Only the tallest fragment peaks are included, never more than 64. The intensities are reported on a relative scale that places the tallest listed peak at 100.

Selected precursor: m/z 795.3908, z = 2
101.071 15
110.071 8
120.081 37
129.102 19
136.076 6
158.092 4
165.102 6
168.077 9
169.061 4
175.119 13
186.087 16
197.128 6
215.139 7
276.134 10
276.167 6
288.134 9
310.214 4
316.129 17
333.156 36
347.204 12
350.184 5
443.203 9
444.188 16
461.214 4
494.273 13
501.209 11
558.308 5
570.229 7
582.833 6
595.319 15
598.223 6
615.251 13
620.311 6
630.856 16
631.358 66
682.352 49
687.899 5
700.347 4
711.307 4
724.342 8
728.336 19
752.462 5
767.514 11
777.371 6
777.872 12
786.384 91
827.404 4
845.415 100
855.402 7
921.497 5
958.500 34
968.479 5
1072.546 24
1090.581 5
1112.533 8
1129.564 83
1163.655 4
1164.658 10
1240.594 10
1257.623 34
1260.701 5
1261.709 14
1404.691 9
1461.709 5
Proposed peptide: QGFQGNIYSTFATR
Posterior probability: 99%
Formula: C71H104N20O22; Monoisotopic mass: 1588.7634 Da; Bond coverage: 13 of 13; Protein: Beta-lactamase domain protein (Amuc_0238, B2UMD2); Residues: 77-90; Protein's organism: Akkermansia muciniphila; Stretches of unproven order: none
Interpreted peaks: 101.071 is a1, 120.081 is immonium F, 136.076 is immonium Y, 158.092 is a2, 168.077 is b2-H2O, 169.061 is b2-NH3, 175.119 is y1, 186.087 is b2, 276.134 is int. FQ, 276.167 is y2, 316.129 is b3-NH3, 333.156 is b3, 347.204 is y3, 443.203 is b4-H2O, 444.188 is b4-NH3, 461.214 is b4, 494.273 is y4, 501.209 is b5-NH3, 595.319 is y5, 615.251 is b6-NH3, 620.311 is y11-H2O++, 682.352 is y6, 728.336 is b7-NH3, 786.384 is prec-H2O++, 827.404 is y7-H2O, 845.415 is y7, 958.500 is y8, 1072.546 is y9, 1112.533 is y10-NH3, 1129.564 is y10, 1240.594 is y11-NH3, 1257.623 is y11, 1404.691 is y12, 1461.709 is y13

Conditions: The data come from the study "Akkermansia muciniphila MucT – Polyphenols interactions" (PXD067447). Biological source: Akkermansia muciniphila ATCC BAA-835. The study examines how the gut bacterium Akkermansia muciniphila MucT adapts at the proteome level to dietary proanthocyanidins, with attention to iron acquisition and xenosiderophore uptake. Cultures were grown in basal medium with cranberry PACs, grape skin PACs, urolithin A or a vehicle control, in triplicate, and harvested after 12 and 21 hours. Conditions of this sample: strain: MucT (ATCC BAA-835); material: cells; medium: basal medium; treatment: vehicle control; time: 21 h. Protease used: trypsin. The instrument in this experiment was Orbitrap Exploris 480; ions were fragmented by HCD.